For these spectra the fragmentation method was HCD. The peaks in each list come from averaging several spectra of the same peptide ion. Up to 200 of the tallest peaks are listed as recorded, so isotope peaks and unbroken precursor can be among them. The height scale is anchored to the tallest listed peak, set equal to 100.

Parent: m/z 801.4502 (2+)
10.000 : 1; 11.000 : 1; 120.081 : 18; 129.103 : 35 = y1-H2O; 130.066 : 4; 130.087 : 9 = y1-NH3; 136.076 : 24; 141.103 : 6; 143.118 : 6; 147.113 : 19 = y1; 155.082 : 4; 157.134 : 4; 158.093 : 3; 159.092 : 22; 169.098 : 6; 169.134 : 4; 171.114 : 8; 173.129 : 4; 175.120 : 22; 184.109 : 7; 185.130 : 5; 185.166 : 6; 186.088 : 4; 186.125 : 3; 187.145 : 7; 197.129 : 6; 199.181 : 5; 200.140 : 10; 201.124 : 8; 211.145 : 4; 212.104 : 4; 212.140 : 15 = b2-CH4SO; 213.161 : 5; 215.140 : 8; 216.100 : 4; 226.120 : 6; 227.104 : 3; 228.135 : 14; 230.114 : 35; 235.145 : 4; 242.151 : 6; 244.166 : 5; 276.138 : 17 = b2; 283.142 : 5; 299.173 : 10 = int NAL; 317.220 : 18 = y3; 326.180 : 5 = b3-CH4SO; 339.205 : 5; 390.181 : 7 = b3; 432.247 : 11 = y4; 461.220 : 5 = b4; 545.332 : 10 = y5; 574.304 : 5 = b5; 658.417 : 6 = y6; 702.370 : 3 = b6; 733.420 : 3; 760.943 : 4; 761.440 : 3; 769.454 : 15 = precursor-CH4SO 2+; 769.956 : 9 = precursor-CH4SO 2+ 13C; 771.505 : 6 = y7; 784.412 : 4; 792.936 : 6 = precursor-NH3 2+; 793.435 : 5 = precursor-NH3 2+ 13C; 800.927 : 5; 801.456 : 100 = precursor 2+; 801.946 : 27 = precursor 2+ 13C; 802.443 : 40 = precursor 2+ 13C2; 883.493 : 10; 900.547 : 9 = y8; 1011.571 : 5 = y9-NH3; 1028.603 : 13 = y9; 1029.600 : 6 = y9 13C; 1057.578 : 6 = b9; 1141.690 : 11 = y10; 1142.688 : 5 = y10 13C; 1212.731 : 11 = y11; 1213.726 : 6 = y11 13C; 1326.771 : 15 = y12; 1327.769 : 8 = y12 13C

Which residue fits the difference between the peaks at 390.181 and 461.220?
Delta = 71.039; match: alanine (A) (residue mass 71.037).

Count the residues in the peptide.
14 residues.

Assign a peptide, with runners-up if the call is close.
M[+15.9949]KNALQELIIDGIK
Confidence: 99%